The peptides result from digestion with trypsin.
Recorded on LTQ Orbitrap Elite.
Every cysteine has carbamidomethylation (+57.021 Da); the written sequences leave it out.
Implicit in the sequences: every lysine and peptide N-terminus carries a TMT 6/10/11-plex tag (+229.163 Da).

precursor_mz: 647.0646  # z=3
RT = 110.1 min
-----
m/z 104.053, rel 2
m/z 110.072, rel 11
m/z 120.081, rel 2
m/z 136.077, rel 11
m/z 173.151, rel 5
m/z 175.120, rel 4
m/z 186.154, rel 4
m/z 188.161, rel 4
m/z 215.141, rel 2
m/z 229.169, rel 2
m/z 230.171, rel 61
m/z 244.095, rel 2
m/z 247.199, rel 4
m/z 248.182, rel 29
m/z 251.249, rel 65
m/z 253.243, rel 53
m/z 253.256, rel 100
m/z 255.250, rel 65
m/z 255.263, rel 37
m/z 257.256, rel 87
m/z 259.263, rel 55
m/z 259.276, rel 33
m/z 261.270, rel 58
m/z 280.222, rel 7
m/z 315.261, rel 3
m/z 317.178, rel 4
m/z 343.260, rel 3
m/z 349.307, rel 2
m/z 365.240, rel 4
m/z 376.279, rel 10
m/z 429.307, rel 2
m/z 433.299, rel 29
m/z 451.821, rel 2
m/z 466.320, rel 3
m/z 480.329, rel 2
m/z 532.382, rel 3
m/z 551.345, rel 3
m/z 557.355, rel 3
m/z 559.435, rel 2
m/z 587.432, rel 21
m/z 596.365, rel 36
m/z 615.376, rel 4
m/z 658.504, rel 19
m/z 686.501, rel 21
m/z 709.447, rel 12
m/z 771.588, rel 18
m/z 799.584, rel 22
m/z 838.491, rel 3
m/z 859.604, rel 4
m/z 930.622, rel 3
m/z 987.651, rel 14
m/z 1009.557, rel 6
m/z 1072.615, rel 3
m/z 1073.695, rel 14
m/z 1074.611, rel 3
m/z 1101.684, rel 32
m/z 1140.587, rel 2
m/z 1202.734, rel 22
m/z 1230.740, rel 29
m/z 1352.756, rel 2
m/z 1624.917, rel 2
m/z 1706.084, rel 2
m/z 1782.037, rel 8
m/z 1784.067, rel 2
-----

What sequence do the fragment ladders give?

The precursor, m/z 647.0646 with charge state 3+, has neutral mass 1938.172 Da.

y ions read from the C-terminal end; the starting point is water plus a proton (19.018):
y1 376.279: +357.261 = K(+229.16)
y2 433.299: +57.020 = G
y3 596.365: +163.066 = Y
y4 709.447: +113.082 = L/I
y5 838.491: +129.044 = E
y7 1009.557: +171.066 = a gap that could be G + N
y8 1140.587: +131.030 = M
y10 1352.756: +212.169 = a gap that could be L/I + V
Last y -> MH+ (whole peptide): 586.42 = K(+229.16) with the terminal +229.16

Starting from a proton (1.007), the b series reads from the N-terminus:
b1 587.432: +586.425 = K(+229.16) with the terminal +229.16
b2 686.501: +99.069 = V
b3 799.584: +113.083 = L/I
b4 930.622: +131.038 = M
b5 987.651: +57.029 = G
b6 1101.684: +114.033 = N
b7 1230.740: +129.056 = E

The spectrum is assigned to KVLMGNELYGK, calculated mass 1938.158 Da. These steps cannot tell L from I.

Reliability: high, 99%
Ion assignments: 376.279 is y1, 433.299 is y2, 596.365 is y3, 709.447 is y4, 838.491 is y5, 1009.557 is y7, 1140.587 is y8, 1352.756 is y10, 587.432 is b1, 686.501 is b2, 799.584 is b3, 930.622 is b4, 987.651 is b5, 1101.684 is b6, 551.345 is b6^2+, 1230.740 is b7, 559.435 is a1, 658.504 is a2, 771.588 is a3, 1073.695 is a6, 1202.734 is a7, 104.053 is Imm-M, 136.077 is Imm-Y, 230.171 is tag ion